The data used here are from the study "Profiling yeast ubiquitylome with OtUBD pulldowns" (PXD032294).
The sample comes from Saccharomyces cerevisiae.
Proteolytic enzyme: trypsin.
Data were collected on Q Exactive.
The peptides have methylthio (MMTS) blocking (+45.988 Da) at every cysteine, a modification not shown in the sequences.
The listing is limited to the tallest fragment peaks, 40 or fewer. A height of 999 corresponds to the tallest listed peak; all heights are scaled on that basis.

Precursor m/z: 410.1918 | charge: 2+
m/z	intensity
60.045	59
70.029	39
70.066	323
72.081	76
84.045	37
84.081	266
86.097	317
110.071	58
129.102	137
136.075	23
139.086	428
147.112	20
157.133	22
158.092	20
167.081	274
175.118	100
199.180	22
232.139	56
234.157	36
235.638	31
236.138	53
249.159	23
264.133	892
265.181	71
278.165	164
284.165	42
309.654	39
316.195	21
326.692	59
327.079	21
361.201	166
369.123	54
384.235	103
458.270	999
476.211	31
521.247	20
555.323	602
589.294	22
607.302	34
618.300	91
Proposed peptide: SNPMNTR
How sure: 0.90
PTMs: none
Chemical formula: C31H54N12O12S
Calculated mass: 818.3705 Da
Error: -1.8 ppm
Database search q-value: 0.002
From protein: Uncharacterized membrane protein YGL140C (YGL140C, P53120)
Residues: 1080-1086
Organism: Saccharomyces cerevisiae
Observed mass: 818.369 Da
Fragment annotation:
* 60.045 = a1
* 70.066 = immonium P
* 158.092 = y1-NH3
* 175.118 = y1
* 309.654 = y5^2+
* 521.247 = y4
* 618.300 = y5